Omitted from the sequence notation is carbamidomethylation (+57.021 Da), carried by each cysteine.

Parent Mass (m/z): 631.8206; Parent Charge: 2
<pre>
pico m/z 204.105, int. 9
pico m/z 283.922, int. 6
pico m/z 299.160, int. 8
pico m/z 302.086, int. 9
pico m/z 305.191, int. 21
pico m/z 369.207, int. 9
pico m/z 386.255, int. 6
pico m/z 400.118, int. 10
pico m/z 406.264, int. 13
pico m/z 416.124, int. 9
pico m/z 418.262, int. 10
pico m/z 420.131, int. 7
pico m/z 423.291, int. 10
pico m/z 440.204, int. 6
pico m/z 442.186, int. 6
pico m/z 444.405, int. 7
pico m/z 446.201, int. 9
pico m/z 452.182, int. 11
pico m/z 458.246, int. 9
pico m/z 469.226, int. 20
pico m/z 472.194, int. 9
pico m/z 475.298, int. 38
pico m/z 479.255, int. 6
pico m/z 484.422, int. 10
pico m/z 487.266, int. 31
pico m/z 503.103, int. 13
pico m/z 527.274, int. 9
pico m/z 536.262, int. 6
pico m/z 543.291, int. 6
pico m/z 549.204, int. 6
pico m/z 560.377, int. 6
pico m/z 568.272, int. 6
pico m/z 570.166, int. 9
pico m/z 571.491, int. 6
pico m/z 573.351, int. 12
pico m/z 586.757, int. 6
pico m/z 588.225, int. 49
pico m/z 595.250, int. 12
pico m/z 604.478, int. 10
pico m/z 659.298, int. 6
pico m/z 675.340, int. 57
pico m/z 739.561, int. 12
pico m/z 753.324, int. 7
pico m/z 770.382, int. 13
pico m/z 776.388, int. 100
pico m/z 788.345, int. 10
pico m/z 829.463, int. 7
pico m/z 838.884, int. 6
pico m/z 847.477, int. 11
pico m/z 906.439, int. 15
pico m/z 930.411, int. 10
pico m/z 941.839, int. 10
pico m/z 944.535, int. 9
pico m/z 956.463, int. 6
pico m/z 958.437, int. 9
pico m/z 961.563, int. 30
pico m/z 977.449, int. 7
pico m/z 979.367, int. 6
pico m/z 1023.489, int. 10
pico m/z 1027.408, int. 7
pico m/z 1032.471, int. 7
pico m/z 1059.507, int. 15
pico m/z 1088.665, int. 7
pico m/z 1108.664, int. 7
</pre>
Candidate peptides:
1) DGENATSLGLTGK, probability 99%
Mods: none; Molecular formula: C51H87N15O22; Monoisotopic mass: 1261.6150 Da; Precursor error: +9.2 ppm; Matched intensity: 26%; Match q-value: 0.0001; Precursor neutral mass: 1261.627 Da
Matched peaks:
588.225,b6
475.298,y5
961.563,y10
305.191,y3
1059.507,b11
847.477,y9
418.262,y4
788.345,b8
944.535,y10-NH3
958.437,b10
458.246,y5-NH3
829.463,y9-H2O

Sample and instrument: Biological source: Leishmania donovani. Sample details: strain: HU3; material: promastigote cells; time: mid-logarithmic growth phase; medium: RPMI with 10% fetal bovine serum and hemin. The digest was prepared with trypsin. The experiment used LTQ Orbitrap Velos as its mass spectrometer.